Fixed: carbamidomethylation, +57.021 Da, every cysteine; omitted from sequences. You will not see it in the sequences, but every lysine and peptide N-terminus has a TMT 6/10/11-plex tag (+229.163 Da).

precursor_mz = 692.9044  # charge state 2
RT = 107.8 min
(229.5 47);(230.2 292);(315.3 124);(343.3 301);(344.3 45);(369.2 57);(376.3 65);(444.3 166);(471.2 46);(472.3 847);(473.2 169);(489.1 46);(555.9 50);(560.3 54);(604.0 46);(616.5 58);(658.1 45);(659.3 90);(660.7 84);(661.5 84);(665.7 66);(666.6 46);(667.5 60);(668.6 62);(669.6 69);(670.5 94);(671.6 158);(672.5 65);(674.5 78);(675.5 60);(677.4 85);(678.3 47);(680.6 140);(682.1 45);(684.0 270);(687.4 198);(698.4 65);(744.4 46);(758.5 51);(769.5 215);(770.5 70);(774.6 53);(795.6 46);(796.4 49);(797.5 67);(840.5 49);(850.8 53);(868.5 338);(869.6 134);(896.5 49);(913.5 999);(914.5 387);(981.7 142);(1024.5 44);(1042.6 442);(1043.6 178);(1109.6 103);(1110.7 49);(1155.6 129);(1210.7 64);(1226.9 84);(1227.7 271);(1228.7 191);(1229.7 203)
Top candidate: IEPEAVLQTR (confidence 0.99)
Formula: C58[13C]4H106N15[15N]O19
Calculated monoisotopic mass: 1383.7925 Da
Error: +1.3 ppm
Bond coverage: 8 of 9
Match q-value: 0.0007
Protein match: Band 4.1-like protein 1 (EPB41L1, Q9H4G0)
Position in protein: 711-720
Order not shown by the fragments: P3-E4
Assignments:
y8+	913.5
b2+	472.3
y9+	1042.6
y8+ M+1	914.5
b6+	868.5
b1+	343.3
prec-H2O++	684.0
b5+	769.5
y6+	687.4
y9+ M+1	1043.6
b2+ M+1	473.2
a2+	444.3
b7+	981.7
b6+ M+1	869.6
a1+	315.3
b8+	1109.6
a4+ or y6-NH3+	670.5
b5+ M+1	770.5
b4+	698.4
b9+	1210.7
y5+	616.5
b8+ M+1	1110.7
y8-NH3+	896.5
y9-H2O+	1024.5

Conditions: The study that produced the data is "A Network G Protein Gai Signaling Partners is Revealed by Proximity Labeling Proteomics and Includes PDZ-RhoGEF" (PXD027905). Taxon: Homo sapiens. Protease for the digest: trypsin. The instrument was Orbitrap Fusion, and the fragmentation method was CID. MS2 resolution: low (0.5 m/z tolerance).